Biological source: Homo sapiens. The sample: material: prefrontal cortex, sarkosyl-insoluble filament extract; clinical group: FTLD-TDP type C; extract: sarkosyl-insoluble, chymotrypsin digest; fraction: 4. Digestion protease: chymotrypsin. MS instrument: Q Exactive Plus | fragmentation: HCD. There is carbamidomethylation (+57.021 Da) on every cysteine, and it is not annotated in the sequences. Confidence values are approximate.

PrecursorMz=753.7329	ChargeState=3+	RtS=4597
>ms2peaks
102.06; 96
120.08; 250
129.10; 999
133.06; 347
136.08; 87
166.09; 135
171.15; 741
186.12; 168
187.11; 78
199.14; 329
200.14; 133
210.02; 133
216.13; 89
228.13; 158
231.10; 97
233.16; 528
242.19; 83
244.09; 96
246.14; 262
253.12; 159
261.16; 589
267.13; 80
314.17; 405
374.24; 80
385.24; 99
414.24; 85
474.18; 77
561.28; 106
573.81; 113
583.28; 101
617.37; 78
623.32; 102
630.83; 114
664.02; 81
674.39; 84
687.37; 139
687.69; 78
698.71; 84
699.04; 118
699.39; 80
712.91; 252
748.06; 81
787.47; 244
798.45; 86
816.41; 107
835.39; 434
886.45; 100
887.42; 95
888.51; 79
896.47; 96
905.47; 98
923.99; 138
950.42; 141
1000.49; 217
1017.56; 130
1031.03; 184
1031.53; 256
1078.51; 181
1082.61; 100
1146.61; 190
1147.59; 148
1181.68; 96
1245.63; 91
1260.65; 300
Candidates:
1. VVDVSKGIVNAVKDPDANGKSF	very likely, 90%
Mods: none | Intensity explained: 38% | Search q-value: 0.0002 | Protein: NADH dehydrogenase [ubiquinone] 1 alpha subcomplex subunit 9, mitochondrial (NDUFA9, Q16795) | Position in protein: 242-263 | Protein's organism: Homo sapiens | Observed mass: 2258.177 Da | Order not shown by the fragments: S5-K6, G7-A11, P15-D16, A17-K20
Ions assigned: {"120.08": "immonium F", "166.09": "y1+", "171.15": "a2+", "199.14": "b2+", "253.12": "y2+", "314.17": "b3+", "414.24": "int. AVKD", "583.28": "int. PDANGK", "623.32": "y6+", "687.69": "y20+++", "712.91": "b14++", "748.06": "p-NH3+++", "816.41": "y16++", "835.39": "y8+", "923.99": "y18++", "950.42": "y9+", "1031.03": "y20++", "1031.53": "y20++ iso1", "1078.51": "y10+", "1082.61": "b11+", "1181.68": "b12+"}